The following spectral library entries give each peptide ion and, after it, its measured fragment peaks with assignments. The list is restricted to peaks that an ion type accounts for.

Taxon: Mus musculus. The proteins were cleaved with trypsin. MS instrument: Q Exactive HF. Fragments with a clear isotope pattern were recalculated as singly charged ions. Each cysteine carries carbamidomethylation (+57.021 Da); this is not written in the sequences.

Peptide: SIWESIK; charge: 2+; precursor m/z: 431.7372
* (147.113 0.10) (y1)
* (159.092 0.14) (imm W)
* (173.128 1.00) (a2)
* (201.123 0.11) (b2)
* (260.197 0.04) (y2)
* (316.129 0.11) (int(WE))
* (347.229 0.15) (y3)
* (359.211 0.04) (a3)
* (385.151 0.05) (int(WES-H2O))
* (403.161 0.09) (int(WES))
* (458.261 0.01) (y4-H2O)
* (476.272 0.10) (y4)
* (498.234 0.02) (b4-H2O)
* (516.246 0.01) (b4)
* (644.341 0.02) (y5-H2O)
* (645.324 0.07) (y5-NH3)
* (662.351 0.86) (y5)
Match confidence: 99%